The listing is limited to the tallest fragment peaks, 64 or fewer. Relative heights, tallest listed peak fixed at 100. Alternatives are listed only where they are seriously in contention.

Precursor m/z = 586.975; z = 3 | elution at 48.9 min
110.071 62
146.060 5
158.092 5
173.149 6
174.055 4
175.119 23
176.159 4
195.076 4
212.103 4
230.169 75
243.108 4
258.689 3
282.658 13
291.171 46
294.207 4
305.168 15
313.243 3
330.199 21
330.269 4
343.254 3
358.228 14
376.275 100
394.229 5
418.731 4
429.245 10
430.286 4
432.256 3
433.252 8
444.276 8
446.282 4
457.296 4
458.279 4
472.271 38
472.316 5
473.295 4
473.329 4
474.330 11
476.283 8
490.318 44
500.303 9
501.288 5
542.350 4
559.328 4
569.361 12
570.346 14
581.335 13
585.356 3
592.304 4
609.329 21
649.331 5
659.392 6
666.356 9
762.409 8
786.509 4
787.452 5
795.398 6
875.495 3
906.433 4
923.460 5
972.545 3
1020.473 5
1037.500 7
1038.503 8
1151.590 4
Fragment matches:
* 110.071 = immonium H
* 158.092 = y1-17
* 175.119 = y1
* 230.169 = tag ion
* 305.168 = b3(2+)
* 358.228 = b1
* 418.731 = b5(2+)
* 444.276 = a2
* 472.271 = b2
* 476.283 = y4
* 581.335 = a3
* 592.304 = b3-17
* 609.329 = b3
* 649.331 = y5-17
* 666.356 = y5
* 795.398 = y6
* 906.433 = y7-17
* 923.460 = y7
* 1020.473 = y8-17
* 1037.500 = y8
* 1038.503 = y8+i
Ranking:
  [TMT6plex]-QNHLNQEW[Trp->Kynurenin]STLR - probable, 90%
Explained intensity: 45%
Bonds covered: 9 of 11
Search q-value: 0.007
Organism: Drosophila melanogaster
Precursor neutral mass: 1757.903 Da

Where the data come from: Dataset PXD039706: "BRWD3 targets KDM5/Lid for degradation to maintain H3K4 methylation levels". Organism: Drosophila melanogaster. Protein digestion was performed with trypsin. These are HCD spectra acquired on Orbitrap Fusion.